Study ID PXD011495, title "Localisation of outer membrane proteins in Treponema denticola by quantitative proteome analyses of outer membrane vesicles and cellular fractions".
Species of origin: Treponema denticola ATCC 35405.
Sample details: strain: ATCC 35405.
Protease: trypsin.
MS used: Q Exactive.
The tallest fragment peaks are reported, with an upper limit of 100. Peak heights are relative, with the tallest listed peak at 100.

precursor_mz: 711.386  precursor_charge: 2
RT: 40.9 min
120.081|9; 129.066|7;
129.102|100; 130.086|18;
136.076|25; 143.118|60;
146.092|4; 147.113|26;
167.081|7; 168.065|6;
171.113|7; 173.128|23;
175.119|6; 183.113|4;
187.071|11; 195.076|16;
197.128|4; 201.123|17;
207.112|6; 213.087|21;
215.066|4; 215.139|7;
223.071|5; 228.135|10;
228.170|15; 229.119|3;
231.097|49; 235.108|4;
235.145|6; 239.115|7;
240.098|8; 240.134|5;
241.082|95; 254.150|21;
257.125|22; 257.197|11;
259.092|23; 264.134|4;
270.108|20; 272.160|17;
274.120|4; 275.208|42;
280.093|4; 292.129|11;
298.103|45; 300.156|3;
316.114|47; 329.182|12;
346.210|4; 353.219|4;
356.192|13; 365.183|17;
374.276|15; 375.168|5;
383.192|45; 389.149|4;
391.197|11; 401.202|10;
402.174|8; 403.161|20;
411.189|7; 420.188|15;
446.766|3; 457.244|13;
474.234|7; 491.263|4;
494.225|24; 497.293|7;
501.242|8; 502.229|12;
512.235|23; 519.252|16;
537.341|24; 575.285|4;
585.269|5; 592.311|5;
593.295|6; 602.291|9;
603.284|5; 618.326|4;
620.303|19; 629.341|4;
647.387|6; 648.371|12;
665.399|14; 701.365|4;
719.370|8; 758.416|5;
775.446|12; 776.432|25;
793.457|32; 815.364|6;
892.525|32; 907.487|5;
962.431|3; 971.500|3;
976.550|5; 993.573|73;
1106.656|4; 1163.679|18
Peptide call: EEGITVQQYVKK [0.99]
Chemical formula: C63H104N16O21 | Theoretical neutral mass: 1420.7562 Da | Intensity explained: 72% | Cleavages seen: 10 of 11 | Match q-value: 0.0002 | Protein: Peptide ABC transporter, peptide-binding protein OppA (oppA, Q73NT1) | Protein positions: 186-197 | Observed mass: 1420.757 Da | Order not shown by the fragments: none
Fragment assignments:
m/z 129.102: y1-H2O
m/z 130.086: y1-NH3
m/z 136.076: imm(Y)
m/z 143.118: int(GI-CO)
m/z 147.113: y1
m/z 171.113: int(GI)
m/z 173.128: int(TV-CO)
m/z 183.113: int(TV-H2O)
m/z 187.071: int(EG)
m/z 197.128: int(IT-H2O)
m/z 201.123: int(TV)
m/z 215.139: int(IT)
m/z 228.135: int(VQ)
m/z 228.170: int(VK)
m/z 231.097: a2
m/z 241.082: b2-H2O
m/z 254.150: int(GIT-H2O)
m/z 257.125: int(QQ)
m/z 257.197: y2-H2O
m/z 259.092: b2
m/z 264.134: int(QY-CO)
m/z 272.160: int(GIT)
m/z 275.208: y2
m/z 292.129: int(QY)
m/z 298.103: b3-H2O
m/z 300.156: int(EGI)
m/z 316.114: b3
m/z 329.182: int(TVQ)
m/z 356.192: int(VQQ)
m/z 374.276: y3
m/z 391.197: int(QYV)
m/z 401.202: int(EGIT)
m/z 411.189: b4-H2O
m/z 420.188: int(QQY)
m/z 446.766: y7^2
m/z 457.244: int(TVQQ)
m/z 497.293: y8^2
m/z 512.235: b5-H2O
m/z 519.252: int(VQQY)
m/z 537.341: y4
m/z 648.371: y5-NH3
m/z 665.399: y5
m/z 776.432: y6-NH3
m/z 793.457: y6
m/z 892.525: y7
m/z 976.550: y8-NH3
m/z 993.573: y8
m/z 1106.656: y9
m/z 1163.679: y10